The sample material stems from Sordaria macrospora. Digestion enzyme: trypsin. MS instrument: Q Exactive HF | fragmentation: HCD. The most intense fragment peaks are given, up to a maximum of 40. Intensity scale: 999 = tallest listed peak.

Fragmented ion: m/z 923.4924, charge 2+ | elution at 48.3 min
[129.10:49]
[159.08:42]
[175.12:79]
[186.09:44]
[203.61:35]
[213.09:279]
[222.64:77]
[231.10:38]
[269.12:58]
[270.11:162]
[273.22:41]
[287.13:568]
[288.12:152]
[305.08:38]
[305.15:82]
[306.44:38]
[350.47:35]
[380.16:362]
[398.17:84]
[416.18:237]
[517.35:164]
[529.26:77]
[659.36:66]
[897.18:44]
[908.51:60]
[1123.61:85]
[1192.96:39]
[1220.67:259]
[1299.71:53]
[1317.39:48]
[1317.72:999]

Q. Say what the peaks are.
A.
m/z 175.12: y1 +R
m/z 517.35: y4 +TLK
m/z 908.51: y7 +YLD
m/z 1123.61: y10 +GGT
m/z 1220.67: y11 +P
m/z 1317.72: y12 +P
m/z 659.36: y12++
m/z 231.10: b2 +[Acetyl]-ST
m/z 288.12: b3 +G
m/z 416.18: b4 +Q
m/z 529.26: b5 +I
m/z 1299.71: y12-H2O
m/z 213.09: b2-H2O
m/z 270.11: b3-H2O
m/z 398.17: b4-H2O
m/z 159.08: int(TG)
m/z 186.09: int(GQ)
m/z 269.12: int(TGQ-H2O)
m/z 287.13: int(TGQ)

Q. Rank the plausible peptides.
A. [Acetyl]-STGQIPPGGTYLDTLKR
Est. probability: 99%

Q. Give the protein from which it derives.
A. Glycolipid transfer protein domain-containing protein (SMACR_01205, A0A8S8ZVZ2), residues 2 to 18.

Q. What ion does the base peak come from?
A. The ion y12 gives the peak at m/z 1317.72; it corresponds to the last 12 residues (PPGGTYLDTLKR), charge 1+.